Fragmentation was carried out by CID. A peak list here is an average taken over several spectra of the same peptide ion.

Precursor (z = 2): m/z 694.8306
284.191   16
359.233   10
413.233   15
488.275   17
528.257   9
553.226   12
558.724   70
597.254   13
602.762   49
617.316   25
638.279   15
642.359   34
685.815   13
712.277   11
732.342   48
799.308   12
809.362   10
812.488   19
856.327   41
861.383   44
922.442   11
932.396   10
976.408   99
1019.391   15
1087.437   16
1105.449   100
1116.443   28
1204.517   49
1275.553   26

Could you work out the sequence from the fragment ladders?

Precursor neutral mass is 1387.647 Da (m/z 694.8306, charge state 2+).

The y series goes from the C-terminus, and its starting value is water plus a proton (19.018):
y? 359.233: +340.215 = residues not identified by this step
y? 488.275: +129.042 = E
y? 617.316: +129.041 = E
y? 732.342: +115.026 = D
y? 861.383: +129.041 = E
y? 976.408: +115.025 = D
y? 1105.449: +129.041 = E
y? 1204.517: +99.068 = V
y? 1275.553: +71.036 = A
Remainder from the last y ion to MH+: 113.10 = L/I

Series: b; read from: N-terminus; start: a proton (1.007):
b? 284.191: +283.184 = residues not identified by this step
b? 413.233: +129.042 = E
b? 528.257: +115.024 = D

Combined: LAVEDEDEE<gap 340.215>. These steps give only the mass of each gap. Any L could be I.

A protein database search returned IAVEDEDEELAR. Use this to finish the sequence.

340.215 = LAR (calculated 340.222)
The peptide's calculated mass is 1387.647 Da.

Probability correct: 99%
Peak assignments: 284.191 -> b3, 359.233 -> y3, 413.233 -> b4, 488.275 -> y4, 528.257 -> b5, 553.226 -> y9^2+, 602.762 -> y10^2+, 617.316 -> y5, 638.279 -> y11^2+, 685.815 -> prec-H2O^2+, 732.342 -> y6, 861.383 -> y7, 976.408 -> y8, 1087.437 -> y9-H2O, 1105.449 -> y9, 1204.517 -> y10, 1275.553 -> y11